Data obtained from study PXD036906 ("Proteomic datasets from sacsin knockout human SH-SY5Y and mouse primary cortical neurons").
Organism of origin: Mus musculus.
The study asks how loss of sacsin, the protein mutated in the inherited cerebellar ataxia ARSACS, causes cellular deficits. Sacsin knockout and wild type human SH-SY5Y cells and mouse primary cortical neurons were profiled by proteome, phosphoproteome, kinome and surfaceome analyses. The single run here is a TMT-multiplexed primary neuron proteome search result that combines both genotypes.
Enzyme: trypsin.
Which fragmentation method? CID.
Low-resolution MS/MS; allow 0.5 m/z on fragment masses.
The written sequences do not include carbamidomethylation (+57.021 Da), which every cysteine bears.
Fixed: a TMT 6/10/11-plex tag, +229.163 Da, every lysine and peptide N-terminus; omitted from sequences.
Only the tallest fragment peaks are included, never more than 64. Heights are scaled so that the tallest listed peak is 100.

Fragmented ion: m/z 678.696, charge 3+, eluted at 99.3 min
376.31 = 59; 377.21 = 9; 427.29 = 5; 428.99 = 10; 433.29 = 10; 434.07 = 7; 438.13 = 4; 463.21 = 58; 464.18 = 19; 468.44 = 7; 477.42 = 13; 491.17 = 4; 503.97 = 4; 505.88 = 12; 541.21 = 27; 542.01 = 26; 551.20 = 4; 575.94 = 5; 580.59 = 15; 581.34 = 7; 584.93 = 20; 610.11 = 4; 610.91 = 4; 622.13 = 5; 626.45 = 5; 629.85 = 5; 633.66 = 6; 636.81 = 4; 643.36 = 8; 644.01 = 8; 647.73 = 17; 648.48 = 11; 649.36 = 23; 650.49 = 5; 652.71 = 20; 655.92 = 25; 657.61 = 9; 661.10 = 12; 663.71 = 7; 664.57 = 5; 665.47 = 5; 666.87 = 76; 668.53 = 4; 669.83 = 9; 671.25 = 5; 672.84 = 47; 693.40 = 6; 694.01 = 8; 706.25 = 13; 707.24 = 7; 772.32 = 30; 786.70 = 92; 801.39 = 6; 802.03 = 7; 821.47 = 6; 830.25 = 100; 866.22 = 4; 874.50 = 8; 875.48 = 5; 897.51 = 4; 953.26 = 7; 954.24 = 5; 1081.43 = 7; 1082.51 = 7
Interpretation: AIQPEELASCGWSK (confidence 0.99)
Modified residues: only the fixed ones
Elemental formula: C84[13C]8H146N20[15N]2O27S
Theoretical neutral mass: 2033.0658 Da
Intensity explained: 58%
Bond coverage: 8 of 13
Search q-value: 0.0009
Source protein: Ras-specific guanine nucleotide-releasing factor RalGPS1 (Ralgps1, A2AR50)
Position in protein: 68-81
Measured neutral mass: 2033.066 Da
Order not fixed by the main ion series: A1-E6
Labelled peaks:
376.31,y1
377.21,y1+i
463.21,y2
464.18,y2+i
477.42,y6^2
505.88,b7^2
541.21,b8^2
584.93,b9^2
649.36,y3
650.49,y3+i
655.92,b10-H2O^2
672.84,precursor-H2O^3
693.40,b11^2
706.25,y4
707.24,y4+i
786.70,b12^2
830.25,b13^2
866.22,y5
897.51,b6
953.26,y6
954.24,y6+i
1081.43,b8